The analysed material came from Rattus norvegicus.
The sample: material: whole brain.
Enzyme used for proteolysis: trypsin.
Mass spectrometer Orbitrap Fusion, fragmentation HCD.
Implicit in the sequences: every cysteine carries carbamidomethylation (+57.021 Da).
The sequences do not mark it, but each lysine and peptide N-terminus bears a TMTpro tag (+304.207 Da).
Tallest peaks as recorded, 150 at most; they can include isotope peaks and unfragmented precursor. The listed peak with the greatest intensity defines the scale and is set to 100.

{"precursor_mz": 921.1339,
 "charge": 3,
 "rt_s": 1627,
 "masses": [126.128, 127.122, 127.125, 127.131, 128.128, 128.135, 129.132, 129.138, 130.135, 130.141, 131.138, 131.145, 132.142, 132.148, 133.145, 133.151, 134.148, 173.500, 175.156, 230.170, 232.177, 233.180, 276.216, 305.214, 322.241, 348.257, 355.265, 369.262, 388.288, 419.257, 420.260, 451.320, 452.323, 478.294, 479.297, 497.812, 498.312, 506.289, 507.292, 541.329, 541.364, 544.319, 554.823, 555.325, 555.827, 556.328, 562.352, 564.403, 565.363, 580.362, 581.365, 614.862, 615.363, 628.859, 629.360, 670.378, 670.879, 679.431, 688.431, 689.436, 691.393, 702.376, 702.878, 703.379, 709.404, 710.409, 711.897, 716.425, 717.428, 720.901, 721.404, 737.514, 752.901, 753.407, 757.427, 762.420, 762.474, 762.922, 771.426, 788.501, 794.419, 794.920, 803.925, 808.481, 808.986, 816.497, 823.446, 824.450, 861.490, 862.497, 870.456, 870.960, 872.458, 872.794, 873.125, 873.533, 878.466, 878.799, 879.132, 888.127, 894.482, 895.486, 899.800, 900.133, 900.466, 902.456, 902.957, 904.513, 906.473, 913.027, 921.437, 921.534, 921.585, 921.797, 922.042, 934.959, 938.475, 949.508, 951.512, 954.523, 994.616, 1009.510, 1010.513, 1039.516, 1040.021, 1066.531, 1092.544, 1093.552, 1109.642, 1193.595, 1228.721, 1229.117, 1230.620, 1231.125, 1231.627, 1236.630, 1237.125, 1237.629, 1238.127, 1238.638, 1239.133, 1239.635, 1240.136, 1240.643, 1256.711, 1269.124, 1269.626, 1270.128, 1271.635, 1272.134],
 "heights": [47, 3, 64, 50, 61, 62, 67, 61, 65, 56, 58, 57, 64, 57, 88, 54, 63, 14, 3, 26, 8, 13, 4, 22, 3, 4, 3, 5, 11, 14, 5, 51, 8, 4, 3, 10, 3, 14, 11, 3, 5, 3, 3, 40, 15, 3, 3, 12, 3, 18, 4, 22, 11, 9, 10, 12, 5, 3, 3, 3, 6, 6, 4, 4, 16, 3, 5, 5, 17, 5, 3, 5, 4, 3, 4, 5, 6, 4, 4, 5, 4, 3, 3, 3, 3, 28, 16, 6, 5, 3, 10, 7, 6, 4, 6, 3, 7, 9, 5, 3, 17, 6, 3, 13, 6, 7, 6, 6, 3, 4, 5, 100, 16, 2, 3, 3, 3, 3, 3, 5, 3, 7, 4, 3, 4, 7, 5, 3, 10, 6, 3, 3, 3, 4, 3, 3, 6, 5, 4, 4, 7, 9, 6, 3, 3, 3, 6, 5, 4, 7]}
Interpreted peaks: 126.13: reporter | 127.12: reporter | 127.13: reporter | 127.13: reporter | 128.13: reporter | 128.14: reporter | 129.13: reporter | 129.14: reporter | 130.14: reporter | 130.14: reporter | 131.14: reporter | 131.15: reporter | 132.14: reporter | 132.15: reporter | 133.15: reporter | 133.15: reporter | 134.15: reporter | 305.21: tag ion | 369.26: b1++ | 451.32: y1 | 452.32: y1 iso1 | 497.81: b3++ | 498.31: b3++ iso1 | 555.33: b4++ | 555.83: b4++ iso1 | 556.33: b4++ iso2 | 562.35: y2-H2O | 580.36: y2 | 581.37: y2 iso1 | 628.86: b5++ | 629.36: b5++ iso1 | 691.39: y3-H2O | 702.38: b6++ | 702.88: b6++ iso1 | 703.38: b6++ iso2 | 709.40: y3 | 710.41: y3 iso1 | 737.51: b1 | 752.90: b7++ | 753.41: b7++ iso1 | 794.42: b8-H2O++ | 794.92: b8-H2O++ iso1 | 823.45: y4 | 824.45: y4 iso1 | 894.48: y5 | 895.49: y5 iso1 | 899.80: p-CH4SO+++ | 994.62: b3 | 1009.51: y6 | 1010.51: y6 iso1 | 1092.54: y7-CH4SO | 1093.55: y7-CH4SO iso1 | 1109.64: b4 | 1193.60: y8-CH4SO | 1228.72: a5 | 1256.71: b5
Top candidate: KQEDFM[+15.9949]TTM[+15.9949]DANEEK (99%)
Modified residues: oxidation on M6 and oxidation on M9
Error: +1.1 ppm
Intensity explained: 66%
Cleavages seen: 12 of 14
Protein: Spectrin beta chain (Sptbn1, A6JQC5)
Residues: 1210-1224
Organism: Rattus norvegicus
Measured neutral mass: 2760.380 Da